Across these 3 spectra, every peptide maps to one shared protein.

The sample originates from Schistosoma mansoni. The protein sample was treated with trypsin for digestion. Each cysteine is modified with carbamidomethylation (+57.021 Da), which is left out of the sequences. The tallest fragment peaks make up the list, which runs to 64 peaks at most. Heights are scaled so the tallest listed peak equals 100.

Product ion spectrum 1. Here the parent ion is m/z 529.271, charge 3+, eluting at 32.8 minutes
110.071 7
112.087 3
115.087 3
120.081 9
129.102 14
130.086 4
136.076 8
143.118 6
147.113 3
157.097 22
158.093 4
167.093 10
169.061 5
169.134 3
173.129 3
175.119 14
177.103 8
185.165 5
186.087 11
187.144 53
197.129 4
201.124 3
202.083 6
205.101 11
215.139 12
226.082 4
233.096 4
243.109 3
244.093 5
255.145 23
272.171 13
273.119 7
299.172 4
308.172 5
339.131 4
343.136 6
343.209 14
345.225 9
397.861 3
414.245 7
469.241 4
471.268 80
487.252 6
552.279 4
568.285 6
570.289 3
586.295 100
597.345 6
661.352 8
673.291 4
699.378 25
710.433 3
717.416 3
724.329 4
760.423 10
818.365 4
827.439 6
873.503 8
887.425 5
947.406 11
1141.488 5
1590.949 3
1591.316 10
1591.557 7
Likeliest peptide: TLSNATGNQLDGAAPR
Certainty: almost certain
Other contenders: -
Annotated peaks: 112.087 -> immonium R-NH3, 158.093 -> y1-NH3, 173.129 -> LS-CO internal, 175.119 -> y1, 187.144 -> a2, 197.129 -> b2-H2O, 201.124 -> LS internal, 202.083 -> SN internal, 215.139 -> b2, 243.109 -> NQ internal, 244.093 -> DGA internal, 255.145 -> y2-NH3, 272.171 -> y2, 273.119 -> SNA internal, 343.209 -> y3, 414.245 -> y4, 469.241 -> b5-H2O, 471.268 -> y5, 487.252 -> b5, 568.285 -> y6-H2O, 570.289 -> b6-H2O, 586.295 -> y6, 699.378 -> y7, 827.439 -> y8, 887.425 -> b9
Probably mixed in: GQLVSDGVGVK, charge 2, m/z 529.80; its peaks: 147.113 -> y1, 186.087 -> b2, 299.172 -> b3, 661.352 -> y7, 760.423 -> y8, 873.503 -> y9

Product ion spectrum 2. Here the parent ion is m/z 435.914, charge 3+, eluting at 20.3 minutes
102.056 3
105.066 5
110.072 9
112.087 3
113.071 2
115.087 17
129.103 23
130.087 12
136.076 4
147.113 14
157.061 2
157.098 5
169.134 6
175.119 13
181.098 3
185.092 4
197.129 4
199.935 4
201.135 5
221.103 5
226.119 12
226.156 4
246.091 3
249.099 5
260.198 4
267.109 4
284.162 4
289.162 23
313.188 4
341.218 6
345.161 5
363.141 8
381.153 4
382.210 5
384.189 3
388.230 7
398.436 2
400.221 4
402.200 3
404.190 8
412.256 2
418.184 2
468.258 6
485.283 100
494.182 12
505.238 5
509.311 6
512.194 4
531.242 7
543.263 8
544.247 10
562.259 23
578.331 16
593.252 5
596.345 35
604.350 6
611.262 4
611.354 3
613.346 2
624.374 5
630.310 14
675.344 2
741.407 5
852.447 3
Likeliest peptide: SPKPVSPQPVNR
Certainty: almost certain
Other contenders: -
Annotated peaks: 112.087 -> immonium R-NH3, 157.098 -> b3(2+), 169.134 -> PV-CO internal, 175.119 -> y1, 185.092 -> b2, 197.129 -> PV internal, 226.119 -> PQ internal, 226.156 -> PK internal, 284.162 -> PVS internal, 289.162 -> y2, 313.188 -> b3, 388.230 -> y3, 412.256 -> KPVS internal, 468.258 -> y4-NH3, 485.283 -> y4, 509.311 -> b5, 578.331 -> b6-H2O, 596.345 -> b6, 613.346 -> y5

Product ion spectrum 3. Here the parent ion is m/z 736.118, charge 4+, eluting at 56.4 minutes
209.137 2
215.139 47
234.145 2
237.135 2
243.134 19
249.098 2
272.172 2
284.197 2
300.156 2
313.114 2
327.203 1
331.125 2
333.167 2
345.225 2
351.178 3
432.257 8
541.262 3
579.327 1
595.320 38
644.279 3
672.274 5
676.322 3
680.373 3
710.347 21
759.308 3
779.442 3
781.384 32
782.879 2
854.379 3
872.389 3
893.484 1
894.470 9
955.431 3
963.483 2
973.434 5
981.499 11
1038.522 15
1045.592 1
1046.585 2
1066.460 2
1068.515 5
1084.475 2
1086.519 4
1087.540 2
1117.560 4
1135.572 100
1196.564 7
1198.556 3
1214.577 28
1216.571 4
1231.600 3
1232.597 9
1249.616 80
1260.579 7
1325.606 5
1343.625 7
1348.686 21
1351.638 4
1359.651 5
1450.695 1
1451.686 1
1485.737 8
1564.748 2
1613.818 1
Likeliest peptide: LEGGTDFGHSITIQHVNPGSIADYSGLR
Certainty: almost certain
Other contenders: -
Annotated peaks: 215.139 -> a2, 237.135 -> HV internal, 243.134 -> b2, 300.156 -> b3, 331.125 -> GGTD internal, 345.225 -> y3, 351.178 -> HVN internal, 432.257 -> y4, 541.262 -> PGSIAD internal, 595.320 -> y5, 710.347 -> y6, 781.384 -> y7, 894.470 -> y8, 963.483 -> y9-H2O, 981.499 -> y9, 1038.522 -> y10, 1117.560 -> y11-H2O, 1135.572 -> y11, 1231.600 -> y12-H2O, 1232.597 -> y12-NH3, 1249.616 -> y12, 1348.686 -> y13, 1485.737 -> y14, 1613.818 -> y15

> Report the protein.
Putative pdz and lim domain protein (G4VPH8).

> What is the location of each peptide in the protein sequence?
LEGGTDFGHSITIQHVNPGSIADYSGLR (23-50), SPKPVSPQPVNR (112-123), TLSNATGNQLDGAAPR (225-240).

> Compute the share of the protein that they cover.
56 of the 321 residues, or 17%.